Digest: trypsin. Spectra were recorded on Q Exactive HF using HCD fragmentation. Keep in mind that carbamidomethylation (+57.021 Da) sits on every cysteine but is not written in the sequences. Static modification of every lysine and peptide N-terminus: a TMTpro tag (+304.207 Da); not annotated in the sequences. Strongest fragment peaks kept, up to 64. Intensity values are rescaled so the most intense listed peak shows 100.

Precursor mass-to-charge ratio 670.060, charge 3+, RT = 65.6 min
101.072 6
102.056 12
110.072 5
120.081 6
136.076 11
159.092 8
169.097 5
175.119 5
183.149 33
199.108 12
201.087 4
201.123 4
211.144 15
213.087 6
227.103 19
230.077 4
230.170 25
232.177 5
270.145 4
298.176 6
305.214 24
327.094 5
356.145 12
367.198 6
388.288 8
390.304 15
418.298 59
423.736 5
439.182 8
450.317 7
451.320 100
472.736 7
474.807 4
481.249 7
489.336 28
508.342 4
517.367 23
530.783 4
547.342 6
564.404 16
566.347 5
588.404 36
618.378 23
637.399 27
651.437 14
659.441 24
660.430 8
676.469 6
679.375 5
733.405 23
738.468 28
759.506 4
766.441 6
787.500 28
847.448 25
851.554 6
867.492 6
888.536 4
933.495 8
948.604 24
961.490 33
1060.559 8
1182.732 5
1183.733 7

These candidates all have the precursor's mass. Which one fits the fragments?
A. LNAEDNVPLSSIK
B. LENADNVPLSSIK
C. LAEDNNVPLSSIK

Candidate C.

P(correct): 0.99
Labelled peaks: 451.320 (y1), 418.298 (b1), 961.490 (b6), 183.149 (internal PL-CO), 489.336 (b2), 738.468 (y4), 847.448 (b5), 948.604 (y6), 305.214 (intact tag), 618.378 (b3), 733.405 (b4), 564.404 (y2), 211.144 (internal PL), 390.304 (a1), 651.437 (y3), 102.056 (Imm-E), 933.495 (a6), 1060.559 (b7), 298.176 (internal PLS), 851.554 (y5), 230.077 (internal DN), 474.807 (y6++), 201.123 (internal LS), 201.087 (internal AE)